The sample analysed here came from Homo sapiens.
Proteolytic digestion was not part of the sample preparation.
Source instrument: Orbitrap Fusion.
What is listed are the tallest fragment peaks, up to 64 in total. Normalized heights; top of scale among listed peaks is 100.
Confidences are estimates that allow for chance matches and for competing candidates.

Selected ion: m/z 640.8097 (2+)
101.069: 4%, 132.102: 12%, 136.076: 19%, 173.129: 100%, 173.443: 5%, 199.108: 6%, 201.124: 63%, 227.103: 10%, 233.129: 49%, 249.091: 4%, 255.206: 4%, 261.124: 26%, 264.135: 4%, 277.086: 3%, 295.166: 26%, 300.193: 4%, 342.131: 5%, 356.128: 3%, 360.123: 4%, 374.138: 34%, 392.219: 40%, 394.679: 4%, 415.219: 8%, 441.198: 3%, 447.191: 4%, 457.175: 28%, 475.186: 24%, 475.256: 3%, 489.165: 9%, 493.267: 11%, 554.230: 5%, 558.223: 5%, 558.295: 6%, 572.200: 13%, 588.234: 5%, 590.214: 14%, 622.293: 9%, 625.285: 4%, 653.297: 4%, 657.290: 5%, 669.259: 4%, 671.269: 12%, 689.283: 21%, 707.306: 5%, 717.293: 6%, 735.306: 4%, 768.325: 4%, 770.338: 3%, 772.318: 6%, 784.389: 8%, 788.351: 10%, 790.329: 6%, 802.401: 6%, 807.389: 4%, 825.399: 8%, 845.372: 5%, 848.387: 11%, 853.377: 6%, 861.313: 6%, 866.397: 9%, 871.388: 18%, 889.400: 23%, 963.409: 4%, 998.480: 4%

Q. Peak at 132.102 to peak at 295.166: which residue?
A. Between the peaks lies a gap of 163.064, matching tyrosine (Y), for which the residue mass is 163.063.

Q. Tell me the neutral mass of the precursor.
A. 1279.605 Da, obtained as 2 × (m/z − 1.00728).

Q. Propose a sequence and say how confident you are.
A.
1. TVVDPEM[Oxidation]TPYL (0.99)

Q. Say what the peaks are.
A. y1 +L = 132.102; y2 +Y = 295.166; y3 +P = 392.219; y4 +T = 493.267; y7 +PEM[Oxidation] = 866.397; b2 +TV = 201.124; b3 +V = 300.193; b4 +D = 415.219; b7 +PEM[Oxidation] = 788.351; b8 +T = 889.400; y4-H2O = 475.256; y5-H2O = 622.293; y7-CH4SO = 802.401; y7-H2O = 848.387; y8-H2O = 963.409; b7-H2O = 770.338; b8-CH4SO = 825.399; b8-H2O = 871.388; a2 = 173.129; internal TP = 199.108; internal PE = 227.103; internal PY-CO = 233.129; internal M[Oxidation]T = 249.091; internal PY = 261.124; internal EM[Oxidation] = 277.086; internal DPE = 342.131; internal PEM[Oxidation]-H2O = 356.128; internal PEM[Oxidation] = 374.138; internal VDPE = 441.198; internal PEM[Oxidation]T = 475.186; internal DPEM[Oxidation] = 489.165; internal PEM[Oxidation]TPY = 735.306; immonium Y = 136.076

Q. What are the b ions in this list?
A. b2, b3, b4, b7 and b8.

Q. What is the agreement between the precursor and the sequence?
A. Since the calculated m/z is 640.8076, the error works out to +3.3 ppm.

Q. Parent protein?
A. NEDD8 ultimate buster 1 (NUB1, Q9Y5A7), residues 203 to 213.